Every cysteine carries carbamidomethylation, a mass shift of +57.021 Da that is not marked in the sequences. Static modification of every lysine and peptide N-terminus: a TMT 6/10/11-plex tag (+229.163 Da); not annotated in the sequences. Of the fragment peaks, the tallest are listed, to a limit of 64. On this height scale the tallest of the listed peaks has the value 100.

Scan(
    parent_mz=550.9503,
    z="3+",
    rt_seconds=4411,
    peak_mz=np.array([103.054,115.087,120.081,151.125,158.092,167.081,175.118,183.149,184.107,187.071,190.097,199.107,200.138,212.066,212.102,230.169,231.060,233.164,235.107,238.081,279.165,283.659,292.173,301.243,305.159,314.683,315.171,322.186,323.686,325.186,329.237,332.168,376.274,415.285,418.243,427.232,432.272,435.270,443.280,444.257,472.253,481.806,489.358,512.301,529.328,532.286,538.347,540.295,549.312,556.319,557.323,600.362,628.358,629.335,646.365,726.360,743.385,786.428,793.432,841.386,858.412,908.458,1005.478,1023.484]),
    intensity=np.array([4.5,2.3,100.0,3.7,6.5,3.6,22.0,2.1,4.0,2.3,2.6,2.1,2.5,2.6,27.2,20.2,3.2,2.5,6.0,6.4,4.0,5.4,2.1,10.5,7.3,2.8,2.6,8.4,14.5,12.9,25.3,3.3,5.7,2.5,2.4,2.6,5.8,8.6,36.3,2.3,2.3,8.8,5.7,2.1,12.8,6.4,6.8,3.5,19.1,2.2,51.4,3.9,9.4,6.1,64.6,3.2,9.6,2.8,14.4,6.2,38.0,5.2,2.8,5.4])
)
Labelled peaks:
  175.12 y1 +R
  322.19 y2 +F
  435.27 y3 +L
  549.31 y4 +N
  646.37 y5 +P
  323.69 y5^2
  793.43 y6 +F
  908.46 y7 +D
  1023.48 y8 +D
  329.24 b1 +V
  443.28 b2 +N
  557.32 b3 +N
  628.36 b4 +A
  743.39 b5 +D
  858.41 b6 +D
  1005.48 b7 +F
  158.09 y1-NH3
  305.16 y2-NH3
  418.24 y3-NH3
  532.29 y4-NH3
  629.34 y5-NH3
  315.17 y5-NH3^2
  540.30 b3-NH3
  726.36 b5-NH3
  841.39 b6-NH3
  301.24 a1
  415.29 a2
  529.33 a3
  600.36 a4
  184.11 internal PN-CO
  187.07 internal AD
  212.10 internal PN
  231.06 internal DD
  325.19 internal PNL
  472.25 internal FPNL
  120.08 imm. F
  230.17 cleaved tag
Leading candidate: VNNADDFPNLFR - near certain
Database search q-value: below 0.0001
Organism: Mus musculus

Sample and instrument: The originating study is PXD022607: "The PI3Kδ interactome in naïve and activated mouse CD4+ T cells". Source organism: Mus musculus. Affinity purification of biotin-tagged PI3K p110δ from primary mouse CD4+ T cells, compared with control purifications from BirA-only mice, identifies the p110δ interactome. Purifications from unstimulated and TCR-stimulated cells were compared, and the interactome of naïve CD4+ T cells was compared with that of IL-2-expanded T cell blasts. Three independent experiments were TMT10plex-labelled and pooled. Recorded for this sample: material: CD4+ T cell blasts; extract: streptavidin affinity purification; mixed: p110δ-AviTag vs control pull-down, unstimulated vs TCR-stimulated. Proteins were digested with trypsin. These are HCD spectra acquired on Q Exactive Plus.